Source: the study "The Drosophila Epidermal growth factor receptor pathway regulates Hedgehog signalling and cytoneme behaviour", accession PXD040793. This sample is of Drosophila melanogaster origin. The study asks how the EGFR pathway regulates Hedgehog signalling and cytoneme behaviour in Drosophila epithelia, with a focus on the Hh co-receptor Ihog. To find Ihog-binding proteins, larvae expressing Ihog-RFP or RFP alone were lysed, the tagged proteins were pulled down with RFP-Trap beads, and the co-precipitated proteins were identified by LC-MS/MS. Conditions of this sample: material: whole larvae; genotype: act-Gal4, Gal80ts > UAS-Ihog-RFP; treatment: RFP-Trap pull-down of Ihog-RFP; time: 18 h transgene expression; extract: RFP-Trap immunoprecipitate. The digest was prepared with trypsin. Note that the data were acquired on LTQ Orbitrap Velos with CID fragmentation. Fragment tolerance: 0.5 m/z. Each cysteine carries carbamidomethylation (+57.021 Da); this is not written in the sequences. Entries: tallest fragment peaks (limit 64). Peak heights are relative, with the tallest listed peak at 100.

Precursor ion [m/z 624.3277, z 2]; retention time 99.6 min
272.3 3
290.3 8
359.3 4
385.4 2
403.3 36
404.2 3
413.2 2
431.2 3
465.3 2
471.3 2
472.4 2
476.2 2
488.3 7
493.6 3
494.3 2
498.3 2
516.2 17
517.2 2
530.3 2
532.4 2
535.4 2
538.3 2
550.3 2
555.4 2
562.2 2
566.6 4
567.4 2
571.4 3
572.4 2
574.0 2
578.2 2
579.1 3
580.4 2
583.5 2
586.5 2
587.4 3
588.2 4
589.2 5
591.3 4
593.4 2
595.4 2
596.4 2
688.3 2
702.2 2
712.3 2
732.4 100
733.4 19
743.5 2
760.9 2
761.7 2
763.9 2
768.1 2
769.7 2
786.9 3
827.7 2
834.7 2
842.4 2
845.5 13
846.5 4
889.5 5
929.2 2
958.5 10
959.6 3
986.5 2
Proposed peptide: CELLPYLSPR - almost certain
Modified residues: only the fixed ones; Precursor mass error: +2.3 ppm; Explained intensity: 68%; Cleavages seen: 5 of 9; Protein: Dihydropyrimidine dehydrogenase [NADP(+)] (su(r), Q4TWT4); Position in protein: 384-393; Taxon: Drosophila melanogaster
Explained peaks:
272.3 3 y2+
290.3 8 b2+
359.3 4 y3+
385.4 2 ?
403.3 36 b3+
404.2 3 b3+ M+1
413.2 2 ?
431.2 3 ?
465.3 2 ?
471.3 2 ?
472.4 2 ?
476.2 2 ?
488.3 7 a4+
493.6 3 ?
494.3 2 ?
498.3 2 b4-H2O+
516.2 17 b4+
517.2 2 b4+ M+1
530.3 2 ?
532.4 2 ?
535.4 2 ?
538.3 2 ?
550.3 2 ?
555.4 2 ?
562.2 2 ?
566.6 4 ?
567.4 2 ?
571.4 3 ?
572.4 2 ?
574.0 2 ?
578.2 2 ?
579.1 3 ?
580.4 2 ?
583.5 2 ?
586.5 2 ?
587.4 3 ?
588.2 4 ?
589.2 5 ?
591.3 4 ?
593.4 2 ?
595.4 2 ?
596.4 2 ?
688.3 2 ?
702.2 2 ?
712.3 2 ?
732.4 100 y6+
733.4 19 y6+ M+1
743.5 2 ?
760.9 2 ?
761.7 2 ?
763.9 2 ?
768.1 2 ?
769.7 2 ?
786.9 3 ?
827.7 2 ?
834.7 2 ?
842.4 2 ?
845.5 13 y7+
846.5 4 y7+ M+1
889.5 5 b7+
929.2 2 ?
958.5 10 y8+ or b8-H2O+
959.6 3 ?
986.5 2 ?